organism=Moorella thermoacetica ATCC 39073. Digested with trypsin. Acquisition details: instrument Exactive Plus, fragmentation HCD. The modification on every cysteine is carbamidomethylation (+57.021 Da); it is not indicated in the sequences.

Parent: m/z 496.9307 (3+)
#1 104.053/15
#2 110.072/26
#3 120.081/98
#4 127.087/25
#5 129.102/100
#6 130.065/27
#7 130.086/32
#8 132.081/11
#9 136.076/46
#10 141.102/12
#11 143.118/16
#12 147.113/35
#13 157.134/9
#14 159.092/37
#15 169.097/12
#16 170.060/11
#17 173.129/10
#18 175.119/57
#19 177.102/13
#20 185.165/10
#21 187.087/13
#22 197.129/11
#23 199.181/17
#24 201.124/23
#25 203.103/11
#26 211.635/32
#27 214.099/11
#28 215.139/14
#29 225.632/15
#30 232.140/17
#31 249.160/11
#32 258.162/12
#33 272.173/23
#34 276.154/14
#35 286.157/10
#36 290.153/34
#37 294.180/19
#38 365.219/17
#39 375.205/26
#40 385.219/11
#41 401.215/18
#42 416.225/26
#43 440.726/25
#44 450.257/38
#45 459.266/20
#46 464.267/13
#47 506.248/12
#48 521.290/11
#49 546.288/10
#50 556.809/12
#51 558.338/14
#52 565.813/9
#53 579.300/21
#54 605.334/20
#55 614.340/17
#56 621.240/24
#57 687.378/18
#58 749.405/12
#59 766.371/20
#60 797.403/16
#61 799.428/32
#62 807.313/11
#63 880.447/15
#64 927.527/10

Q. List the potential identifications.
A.
  GRVHELGMMIAFK 99%

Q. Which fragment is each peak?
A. 147.113 -> y1, 294.180 -> y2, 365.219 -> y3, 797.403 -> y7, 450.257 -> b4, 225.632 -> b4^2+, 579.300 -> b5, 290.153 -> b5^2+, 749.405 -> b7, 375.205 -> b7^2+, 880.447 -> b8, 440.726 -> b8^2+, 506.248 -> b9^2+, 129.102 -> y1-H2O, 130.086 -> y1-NH3, 104.053 -> imm(M), 110.072 -> imm(H), 120.081 -> imm(F)

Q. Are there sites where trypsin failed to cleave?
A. 1 (after R2).

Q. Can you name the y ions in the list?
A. y1, y2, y3 and y7.